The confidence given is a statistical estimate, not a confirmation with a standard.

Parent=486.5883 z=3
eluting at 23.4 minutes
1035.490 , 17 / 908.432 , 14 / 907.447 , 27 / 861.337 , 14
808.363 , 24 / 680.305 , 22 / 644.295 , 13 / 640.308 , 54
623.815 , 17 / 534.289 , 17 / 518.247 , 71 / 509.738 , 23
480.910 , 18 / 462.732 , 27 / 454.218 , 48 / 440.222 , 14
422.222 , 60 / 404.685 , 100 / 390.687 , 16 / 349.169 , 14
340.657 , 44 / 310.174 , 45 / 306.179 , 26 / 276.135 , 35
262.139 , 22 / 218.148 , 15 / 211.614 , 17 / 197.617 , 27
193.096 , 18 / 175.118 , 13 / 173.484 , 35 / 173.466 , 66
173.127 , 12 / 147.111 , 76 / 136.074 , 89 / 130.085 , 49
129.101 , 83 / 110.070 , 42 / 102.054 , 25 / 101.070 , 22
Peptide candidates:
* RQHEEQVQIYK (99%)
Mods: none; Molecular formula: C63H100N20O20; Intensity explained: 68%; Bonds covered: 8 of 10; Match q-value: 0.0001; Residues the ladder does not order: R1-H3
What each peak is: 404.69: b6(2+) | 136.07: immonium Y | 129.10: y1-H2O | 147.11: y1 | 518.25: b8(2+) | 422.22: b3 | 130.09: y1-NH3 | 454.22: b7(2+) | 310.17: y2 | 340.66: b5(2+) | 110.07: immonium H | 276.14: b4(2+) | 102.05: immonium E | 808.36: b6 | 509.74: b8-NH3(2+) | 101.07: immonium Q | 680.31: b5 | 480.91: parent-NH3(3+) | 534.29: y4-NH3 | 211.61: b3(2+) | 1035.49: b8

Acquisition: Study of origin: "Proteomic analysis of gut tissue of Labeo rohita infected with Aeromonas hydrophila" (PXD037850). The sample material stems from Labeo rohita. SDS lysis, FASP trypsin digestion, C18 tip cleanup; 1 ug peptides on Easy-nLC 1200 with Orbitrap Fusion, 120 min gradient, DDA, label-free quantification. Sample details: material: intestine tissue; treatment: vehicle (PBS injection); time: 48 hours post infection. Digestion protease: trypsin. MS/MS on Orbitrap Fusion, fragmentation by HCD.